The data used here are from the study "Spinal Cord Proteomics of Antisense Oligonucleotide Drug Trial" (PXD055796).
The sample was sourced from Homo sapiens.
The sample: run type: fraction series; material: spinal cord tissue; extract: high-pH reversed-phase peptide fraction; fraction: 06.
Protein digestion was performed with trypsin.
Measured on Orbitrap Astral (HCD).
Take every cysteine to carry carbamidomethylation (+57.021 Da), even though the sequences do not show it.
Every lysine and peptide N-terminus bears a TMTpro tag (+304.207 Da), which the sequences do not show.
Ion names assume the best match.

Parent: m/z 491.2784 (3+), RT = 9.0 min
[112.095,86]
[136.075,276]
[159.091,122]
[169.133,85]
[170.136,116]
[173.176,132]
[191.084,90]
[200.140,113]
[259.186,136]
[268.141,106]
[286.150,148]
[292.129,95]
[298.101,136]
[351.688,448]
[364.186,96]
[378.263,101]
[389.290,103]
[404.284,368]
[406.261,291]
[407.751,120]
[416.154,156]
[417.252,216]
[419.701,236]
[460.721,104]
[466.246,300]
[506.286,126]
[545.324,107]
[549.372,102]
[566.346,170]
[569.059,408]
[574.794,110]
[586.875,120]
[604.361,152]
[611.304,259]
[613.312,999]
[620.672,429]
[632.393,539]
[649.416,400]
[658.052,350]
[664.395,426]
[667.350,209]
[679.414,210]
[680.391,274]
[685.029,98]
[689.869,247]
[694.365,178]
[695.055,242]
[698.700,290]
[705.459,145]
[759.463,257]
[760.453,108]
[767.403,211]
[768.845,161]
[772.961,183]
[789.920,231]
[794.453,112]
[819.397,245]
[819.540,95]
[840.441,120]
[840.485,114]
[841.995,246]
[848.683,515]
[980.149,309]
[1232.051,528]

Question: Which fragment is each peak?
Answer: 136.075 -> Imm-Y, 286.150 -> y2-NH3, 404.284 -> b1, 466.246 -> y3, 613.312 -> y4, 632.393 -> b3, 760.453 -> b4, 840.441 -> y6

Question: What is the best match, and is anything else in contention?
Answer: {"VLDQVFYQR": "95%"}